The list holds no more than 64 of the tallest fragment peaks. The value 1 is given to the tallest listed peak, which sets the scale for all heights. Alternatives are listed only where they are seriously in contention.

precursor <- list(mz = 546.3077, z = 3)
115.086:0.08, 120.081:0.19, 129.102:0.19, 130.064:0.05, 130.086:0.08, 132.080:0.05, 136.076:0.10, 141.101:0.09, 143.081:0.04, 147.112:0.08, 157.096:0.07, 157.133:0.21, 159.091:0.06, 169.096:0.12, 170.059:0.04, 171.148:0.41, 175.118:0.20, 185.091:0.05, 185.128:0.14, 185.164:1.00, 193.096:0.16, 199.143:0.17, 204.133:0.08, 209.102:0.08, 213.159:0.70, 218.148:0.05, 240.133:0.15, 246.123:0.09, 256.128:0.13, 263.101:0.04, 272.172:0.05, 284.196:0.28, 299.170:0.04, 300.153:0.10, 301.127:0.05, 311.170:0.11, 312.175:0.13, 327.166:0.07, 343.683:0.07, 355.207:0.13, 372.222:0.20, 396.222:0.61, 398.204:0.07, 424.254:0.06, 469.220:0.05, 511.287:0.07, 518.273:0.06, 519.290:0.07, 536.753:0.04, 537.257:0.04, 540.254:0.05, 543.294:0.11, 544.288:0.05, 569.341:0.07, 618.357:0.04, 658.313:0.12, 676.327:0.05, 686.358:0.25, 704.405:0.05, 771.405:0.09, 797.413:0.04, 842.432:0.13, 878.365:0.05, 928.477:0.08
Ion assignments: 147.112 is y1; 218.148 is y2; 355.207 is y3; 518.273 is y4; 686.358 is y6; 343.683 is y6 2+; 928.477 is y8; 199.143 is b2; 129.102 is y1-H2O; 130.086 is y1-NH3; 171.148 is a2; 136.076 is Y immonium
Candidate: VVSPAAALLEPAYHAK
Conf.: 90%
Elemental formula: C76H121N19O21
Calculated monoisotopic mass: 1635.8984 Da
Explained intensity: 20%
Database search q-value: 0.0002
Species: Nitrospira moscoviensis
Precursor neutral mass: 1635.901 Da

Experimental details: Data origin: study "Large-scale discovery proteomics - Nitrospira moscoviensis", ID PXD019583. The sample originates from Nitrospira moscoviensis. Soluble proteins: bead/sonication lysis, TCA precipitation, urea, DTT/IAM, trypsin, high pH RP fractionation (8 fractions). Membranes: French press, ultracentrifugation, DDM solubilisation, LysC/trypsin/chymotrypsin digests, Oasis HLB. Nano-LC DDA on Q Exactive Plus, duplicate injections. Sample conditions: run type: fraction series; strain: M-1; genome: NZ_CP011801.1; material: cells; medium: NOB mineral salts medium with nitrite; setting: membrane bioreactor, steady state; extract: soluble protein fraction, high pH reversed-phase fractionated; fraction: high pH fraction 6. Proteins were subjected to digestion with trypsin.